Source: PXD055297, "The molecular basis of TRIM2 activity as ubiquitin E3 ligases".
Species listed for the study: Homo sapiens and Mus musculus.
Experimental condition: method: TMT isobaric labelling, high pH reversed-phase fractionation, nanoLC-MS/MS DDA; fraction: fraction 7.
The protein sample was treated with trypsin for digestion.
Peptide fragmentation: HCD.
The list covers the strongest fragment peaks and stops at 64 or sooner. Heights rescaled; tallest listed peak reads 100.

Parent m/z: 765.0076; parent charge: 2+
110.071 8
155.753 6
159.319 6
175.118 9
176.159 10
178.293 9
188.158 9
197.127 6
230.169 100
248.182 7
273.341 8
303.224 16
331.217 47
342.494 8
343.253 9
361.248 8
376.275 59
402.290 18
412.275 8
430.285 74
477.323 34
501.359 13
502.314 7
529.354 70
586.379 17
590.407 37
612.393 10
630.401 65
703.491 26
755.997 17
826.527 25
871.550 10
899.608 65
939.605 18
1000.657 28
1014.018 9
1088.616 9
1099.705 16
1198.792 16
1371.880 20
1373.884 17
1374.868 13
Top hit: [TMT6plex]-TVVTPVILTK[TMT6plex] - 99%
Monoisotopic mass: 1528.0006 Da
Intensity explained: 78%
Bonds covered: 8 of 9
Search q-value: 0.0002
Observed mass: 1528.001 Da
Peaks accounted for:
110.071 8 unassigned
155.753 6 unassigned
159.319 6 unassigned
175.118 9 unassigned
176.159 10 unassigned
178.293 9 unassigned
188.158 9 unassigned
197.127 6 internal-PV
230.169 100 cleaved tag
248.182 7 unassigned
273.341 8 unassigned
303.224 16 a1
331.217 47 b1
342.494 8 unassigned
343.253 9 unassigned
361.248 8 unassigned
376.275 59 y1
402.290 18 a2
412.275 8 b2-18
430.285 74 b2
477.323 34 y2
501.359 13 a3
502.314 7 unassigned
529.354 70 b3
586.379 17 unassigned
590.407 37 y3
612.393 10 b4-18
630.401 65 b4
703.491 26 y4
755.997 17 parent-18(2+)
826.527 25 b6
871.550 10 unassigned
899.608 65 y6
939.605 18 b7
1000.657 28 y7
1014.018 9 unassigned
1088.616 9 unassigned
1099.705 16 unassigned
1198.792 16 y9
1371.880 20 unassigned
1373.884 17 unassigned
1374.868 13 unassigned